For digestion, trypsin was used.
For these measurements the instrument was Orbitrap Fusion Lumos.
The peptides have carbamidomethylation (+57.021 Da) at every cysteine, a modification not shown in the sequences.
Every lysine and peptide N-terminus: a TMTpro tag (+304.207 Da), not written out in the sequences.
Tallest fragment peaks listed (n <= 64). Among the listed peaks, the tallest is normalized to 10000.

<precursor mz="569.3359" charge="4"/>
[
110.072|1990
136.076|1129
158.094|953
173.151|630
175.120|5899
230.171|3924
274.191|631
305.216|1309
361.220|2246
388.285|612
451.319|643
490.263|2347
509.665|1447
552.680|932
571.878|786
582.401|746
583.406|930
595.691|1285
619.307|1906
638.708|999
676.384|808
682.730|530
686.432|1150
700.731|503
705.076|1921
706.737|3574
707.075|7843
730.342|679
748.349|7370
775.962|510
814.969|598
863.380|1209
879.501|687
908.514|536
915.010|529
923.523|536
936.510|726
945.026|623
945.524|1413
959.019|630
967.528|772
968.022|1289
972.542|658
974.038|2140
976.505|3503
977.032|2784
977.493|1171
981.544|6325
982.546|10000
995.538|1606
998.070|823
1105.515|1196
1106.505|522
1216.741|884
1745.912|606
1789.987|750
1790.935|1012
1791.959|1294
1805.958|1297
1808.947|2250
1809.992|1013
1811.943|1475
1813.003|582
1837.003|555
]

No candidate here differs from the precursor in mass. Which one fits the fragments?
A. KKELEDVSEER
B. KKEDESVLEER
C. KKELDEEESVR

C, namely KKELDEEESVR. Matched b and y ions stand at 6 for A, 3 for B and 13 for C.

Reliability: 99%
Identified fragments:
m/z 158.094: y1-NH3
m/z 175.120: y1
m/z 274.191: y2
m/z 305.216: tag ion
m/z 361.220: y3
m/z 490.263: y4
m/z 509.665: b5+++
m/z 552.680: b6+++
m/z 595.691: b7+++
m/z 619.307: y5
m/z 638.708: b8+++
m/z 700.731: b10+++
m/z 730.342: y6-H2O
m/z 748.349: y6
m/z 863.380: y7
m/z 1105.515: y9